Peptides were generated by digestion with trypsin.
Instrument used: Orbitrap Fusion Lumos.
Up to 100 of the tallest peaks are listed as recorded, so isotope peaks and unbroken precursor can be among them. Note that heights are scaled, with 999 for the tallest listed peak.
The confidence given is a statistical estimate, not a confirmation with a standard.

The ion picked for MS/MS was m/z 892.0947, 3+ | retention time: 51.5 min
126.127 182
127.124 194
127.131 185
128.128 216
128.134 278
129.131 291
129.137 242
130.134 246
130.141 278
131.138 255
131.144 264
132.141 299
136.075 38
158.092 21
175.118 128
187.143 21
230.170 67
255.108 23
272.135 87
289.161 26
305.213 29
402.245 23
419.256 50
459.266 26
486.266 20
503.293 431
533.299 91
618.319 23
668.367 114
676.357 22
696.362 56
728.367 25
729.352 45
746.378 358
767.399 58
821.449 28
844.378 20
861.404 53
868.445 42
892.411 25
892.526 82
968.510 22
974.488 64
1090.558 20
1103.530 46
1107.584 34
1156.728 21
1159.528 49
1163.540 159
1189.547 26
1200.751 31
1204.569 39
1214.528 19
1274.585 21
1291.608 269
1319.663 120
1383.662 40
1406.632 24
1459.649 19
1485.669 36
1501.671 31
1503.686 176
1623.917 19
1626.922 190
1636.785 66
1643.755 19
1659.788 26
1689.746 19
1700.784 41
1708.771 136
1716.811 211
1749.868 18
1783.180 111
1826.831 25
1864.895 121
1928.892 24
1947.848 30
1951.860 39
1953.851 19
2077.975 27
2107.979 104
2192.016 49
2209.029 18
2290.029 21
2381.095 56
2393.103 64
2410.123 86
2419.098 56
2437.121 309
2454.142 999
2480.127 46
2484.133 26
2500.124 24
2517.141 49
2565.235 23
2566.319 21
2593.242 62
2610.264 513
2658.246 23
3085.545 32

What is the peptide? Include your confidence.
1. (tmtpro)-NNYATM(ox)RPDSTEIDQDTINR (0.99)

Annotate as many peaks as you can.
ion	m/z
tag reporter	126.127
tag reporter	127.124
tag reporter	127.131
tag reporter	128.128
tag reporter	128.134
tag reporter	129.131
tag reporter	129.137
tag reporter	130.134
tag reporter	130.141
tag reporter	131.138
tag reporter	131.144
tag reporter	132.141
imm. Y	136.075
y(1)-NH3+	158.092
y(1)+	175.118
y(2)-NH3+	272.135
y(2)+	289.161
intact tag	305.213
y(3)+	402.245
b(1)+	419.256
y(4)-NH3+	486.266
y(4)+	503.293
b(2)+	533.299
y(5)+	618.319
a(3)+	668.367
b(3)+	696.362
y(6)-H2O+	728.367
y(6)-NH3+	729.352
y(6)+	746.378
b(4)+	767.399
y(7)-NH3+	844.378
y(7)+	861.404
b(5)+	868.445
y(8)+	974.488
y(9)+	1103.530
b(7)-CH4SO+	1107.584
y(10)+	1204.569
y(11)-NH3+	1274.585
y(11)+	1291.608
b(9)-CH4SO+	1319.663
b(9)+	1383.662
y(12)+	1406.632
y(13)-H2O+	1485.669
y(13)+	1503.686
b(12)-CH4SO+	1636.785
y(14)+	1659.788
b(12)+	1700.784
b(13)-CH4SO+	1749.868
b(14)-CH4SO+	1864.895
b(14)+	1928.892
y(18)-CH4SO+	2077.975
b(16)-CH4SO+	2107.979
y(19)-CH4SO+	2192.016
b(17)-CH4SO+	2209.029

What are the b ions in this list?
b1, b2, b3, b4, b5, b9, b12 and b14.

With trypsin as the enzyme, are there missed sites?
No site was missed.

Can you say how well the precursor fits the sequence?
The deviation from the calculated m/z of 892.0948 is -0.1 ppm.

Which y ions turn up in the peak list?
y1, y2, y3, y4, y5, y6, y7, y8, y9, y10, y11, y12, y13 and y14.